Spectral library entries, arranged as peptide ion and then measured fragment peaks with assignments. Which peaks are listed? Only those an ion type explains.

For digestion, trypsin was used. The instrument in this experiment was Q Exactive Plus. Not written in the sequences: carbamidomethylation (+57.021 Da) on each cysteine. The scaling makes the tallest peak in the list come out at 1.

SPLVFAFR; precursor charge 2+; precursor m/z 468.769
157.097 0.711 [a2]; 175.119 0.204 [y1]; 183.149 0.243 [int. PL-CO]; 185.092 0.567 [b2]; 211.144 0.284 [int. PL]; 280.166 0.098 [b3-H2O]; 298.175 0.444 [b3]; 305.161 0.108 [y2-NH3]; 322.191 0.055 [y2]; 393.226 0.208 [y3]
425.255 0.083 [y7 2+]; 523.267 0.070 [y4-NH3]; 540.292 1.000 [y4]; 639.360 0.974 [y5]; 752.446 0.695 [y6]
Probability correct: 99%